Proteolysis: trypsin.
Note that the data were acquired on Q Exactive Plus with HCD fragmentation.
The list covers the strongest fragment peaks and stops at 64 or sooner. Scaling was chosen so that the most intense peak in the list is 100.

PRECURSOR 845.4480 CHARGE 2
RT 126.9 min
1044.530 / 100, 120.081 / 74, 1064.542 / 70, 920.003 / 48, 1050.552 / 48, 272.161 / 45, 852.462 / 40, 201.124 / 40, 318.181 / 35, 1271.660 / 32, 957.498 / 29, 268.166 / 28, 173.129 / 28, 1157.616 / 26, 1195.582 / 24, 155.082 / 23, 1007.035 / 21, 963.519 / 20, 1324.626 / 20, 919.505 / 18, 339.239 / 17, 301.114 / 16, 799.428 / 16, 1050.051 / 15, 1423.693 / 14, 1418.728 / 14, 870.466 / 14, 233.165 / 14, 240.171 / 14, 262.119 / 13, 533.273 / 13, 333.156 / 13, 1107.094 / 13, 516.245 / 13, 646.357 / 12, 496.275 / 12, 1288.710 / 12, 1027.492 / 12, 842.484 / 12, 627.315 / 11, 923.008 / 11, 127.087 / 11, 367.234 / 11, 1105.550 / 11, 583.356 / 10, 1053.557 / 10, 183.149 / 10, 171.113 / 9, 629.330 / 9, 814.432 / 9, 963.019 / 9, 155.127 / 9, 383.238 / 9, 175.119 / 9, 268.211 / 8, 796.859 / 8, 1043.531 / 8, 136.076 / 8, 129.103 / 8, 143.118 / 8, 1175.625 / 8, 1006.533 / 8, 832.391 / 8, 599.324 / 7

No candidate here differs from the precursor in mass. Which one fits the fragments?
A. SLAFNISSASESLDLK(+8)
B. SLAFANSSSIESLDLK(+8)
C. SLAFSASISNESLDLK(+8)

SLAFNISSASESLDLK(+8), labeled A. Match counts for b and y ions: 15 for A, 8 for B and 8 for C.

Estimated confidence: 0.99
Peak identities:
* 1044.53 = y10+
* 120.08 = imm(F)
* 272.16 = b3+
* 852.46 = y8-H2O+
* 201.12 = b2+
* 1271.66 = y12+
* 957.50 = y9+
* 173.13 = a2+
* 1157.62 = y11+
* 799.43 = y7+
* 1418.73 = y13+
* 870.47 = y8+
* 262.12 = int FN
* 533.27 = b5+
* 333.16 = int AFN
* 516.25 = b5-NH3+
* 646.36 = b6+
* 583.36 = y5+
* 629.33 = b6-NH3+
* 155.13 = y1+
* 383.24 = y3+
* 268.21 = y2+